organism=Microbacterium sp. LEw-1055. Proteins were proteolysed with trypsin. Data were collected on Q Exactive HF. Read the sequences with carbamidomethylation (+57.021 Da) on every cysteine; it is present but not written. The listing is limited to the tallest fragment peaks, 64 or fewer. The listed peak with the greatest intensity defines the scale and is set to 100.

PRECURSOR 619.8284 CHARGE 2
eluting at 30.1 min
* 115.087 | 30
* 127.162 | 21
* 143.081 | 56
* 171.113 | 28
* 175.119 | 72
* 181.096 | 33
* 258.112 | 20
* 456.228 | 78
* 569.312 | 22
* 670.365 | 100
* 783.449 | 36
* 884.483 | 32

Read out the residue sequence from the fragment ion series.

Precursor (2+) at m/z 619.8284: neutral mass 1237.642 Da.

The y series goes from the C-terminus, and its starting value is water plus a proton (19.018):
y1 175.119: +156.101 = R
y? 456.228: +281.109 = an unassigned stretch
y? 569.312: +113.084 = L/I
y? 670.365: +101.053 = T
y? 783.449: +113.084 = L/I
y? 884.483: +101.034 = T
What is left from the last y ion to MH+: 354.17 = an unassigned stretch

b series, N-terminal end first, starting from the mass of a proton (1.007):
b2 143.081: +142.074 = perhaps A + A
b3 258.112: +115.031 = D

From b 258.112, y 884.483 and the neutral mass: 97.06 = P

What the steps support is [gap 142.074]DPTLTL[gap 281.109]R; they leave the rest open. L = Leu or Ile.

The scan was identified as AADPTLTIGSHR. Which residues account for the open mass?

142.074 Da is AA, whose residues add up to 142.074.
281.109 Da is GSH, whose residues add up to 281.112.
Its calculated mass is 1237.641 Da, and the precursor gives 1237.642.

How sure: 99%
Assigned peaks: 115.087 (a2), 143.081 (b2), 171.113 (IG internal), 175.119 (y1), 258.112 (b3), 456.228 (y4), 569.312 (y5), 670.365 (y6), 783.449 (y7), 884.483 (y8)